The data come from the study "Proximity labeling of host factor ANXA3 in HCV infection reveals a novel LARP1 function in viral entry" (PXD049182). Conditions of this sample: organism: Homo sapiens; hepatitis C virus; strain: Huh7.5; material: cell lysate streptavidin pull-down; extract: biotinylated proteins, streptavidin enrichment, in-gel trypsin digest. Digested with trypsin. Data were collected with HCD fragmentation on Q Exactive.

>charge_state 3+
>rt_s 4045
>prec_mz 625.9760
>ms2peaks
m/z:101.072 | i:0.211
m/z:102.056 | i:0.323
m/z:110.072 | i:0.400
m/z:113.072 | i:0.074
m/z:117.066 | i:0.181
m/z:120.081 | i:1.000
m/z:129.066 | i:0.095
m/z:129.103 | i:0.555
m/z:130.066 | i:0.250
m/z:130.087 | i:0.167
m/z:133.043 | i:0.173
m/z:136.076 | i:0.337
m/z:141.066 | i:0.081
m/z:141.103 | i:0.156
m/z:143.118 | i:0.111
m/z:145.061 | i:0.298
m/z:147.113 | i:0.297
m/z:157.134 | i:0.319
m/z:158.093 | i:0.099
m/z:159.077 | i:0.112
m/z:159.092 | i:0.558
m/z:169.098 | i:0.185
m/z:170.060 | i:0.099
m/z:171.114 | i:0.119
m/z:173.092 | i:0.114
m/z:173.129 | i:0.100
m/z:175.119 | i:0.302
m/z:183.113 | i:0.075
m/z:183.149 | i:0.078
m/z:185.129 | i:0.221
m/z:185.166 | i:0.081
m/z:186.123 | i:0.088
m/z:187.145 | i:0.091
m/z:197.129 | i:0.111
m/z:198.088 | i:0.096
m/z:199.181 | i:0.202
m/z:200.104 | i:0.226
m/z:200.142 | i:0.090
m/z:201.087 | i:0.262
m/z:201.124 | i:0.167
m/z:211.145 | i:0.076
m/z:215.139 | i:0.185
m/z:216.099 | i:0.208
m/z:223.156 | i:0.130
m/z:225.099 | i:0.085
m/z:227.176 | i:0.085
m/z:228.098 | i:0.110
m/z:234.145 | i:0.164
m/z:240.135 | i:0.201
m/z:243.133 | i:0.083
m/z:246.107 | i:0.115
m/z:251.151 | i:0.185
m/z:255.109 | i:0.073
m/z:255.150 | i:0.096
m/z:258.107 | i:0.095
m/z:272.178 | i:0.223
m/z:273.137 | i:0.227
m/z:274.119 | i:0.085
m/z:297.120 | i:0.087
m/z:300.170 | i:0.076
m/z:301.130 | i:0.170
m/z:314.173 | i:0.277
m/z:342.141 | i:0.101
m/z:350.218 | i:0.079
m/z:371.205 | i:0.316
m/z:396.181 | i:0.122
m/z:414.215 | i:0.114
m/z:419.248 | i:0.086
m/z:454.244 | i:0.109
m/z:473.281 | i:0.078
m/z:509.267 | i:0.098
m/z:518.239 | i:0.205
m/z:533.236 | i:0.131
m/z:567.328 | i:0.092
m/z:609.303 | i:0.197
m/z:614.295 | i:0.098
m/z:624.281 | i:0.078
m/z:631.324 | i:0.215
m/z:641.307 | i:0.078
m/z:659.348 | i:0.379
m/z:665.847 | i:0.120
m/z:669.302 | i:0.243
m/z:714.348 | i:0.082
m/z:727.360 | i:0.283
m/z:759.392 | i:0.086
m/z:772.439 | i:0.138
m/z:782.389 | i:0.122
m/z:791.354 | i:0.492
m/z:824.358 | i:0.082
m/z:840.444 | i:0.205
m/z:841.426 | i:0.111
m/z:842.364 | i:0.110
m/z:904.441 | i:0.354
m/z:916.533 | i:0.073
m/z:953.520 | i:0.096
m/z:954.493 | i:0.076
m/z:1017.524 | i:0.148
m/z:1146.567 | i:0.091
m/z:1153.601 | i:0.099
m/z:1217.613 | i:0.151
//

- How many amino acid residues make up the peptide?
  Number of residues: 16.

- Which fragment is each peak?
    147.11 y1
  234.15 y2
  371.21 y3
  518.24 y4
  631.32 y5
  791.35 y6
  396.18 y6^2
  904.44 y7
  1017.52 y8
  509.27 y8^2
  1146.57 y9
  1217.61 y10
  609.30 y10^2
  665.85 y11^2
  145.06 b2
  246.11 b3
  129.10 y1-H2O
  130.09 y1-NH3
  454.24 y4-CH4SO
  567.33 y5-CH4SO
  614.30 y5-NH3
  727.36 y6-CH4SO
  840.44 y7-CH4SO
  953.52 y8-CH4SO
  1153.60 y10-CH4SO
  228.10 b3-H2O
  342.14 b4-H2O
  641.31 b6-H2O
  842.36 b8-NH3
  117.07 a2
  314.17 internal LAE
  414.22 internal NWL
  102.06 immonium E
  110.07 immonium H
  133.04 immonium C(cam)
  159.09 immonium W

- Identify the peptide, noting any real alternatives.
  SGTNWLAEILC(+57.02)LM(+15.99)HSK
Estimated confidence: 99%
Alternative assignments: none in contention

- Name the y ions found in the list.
  y1, y2, y3, y4, y5, y6, y7, y8, y9, y10 and y11.

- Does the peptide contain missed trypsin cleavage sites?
  No site was missed.

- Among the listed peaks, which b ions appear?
  b2 and b3.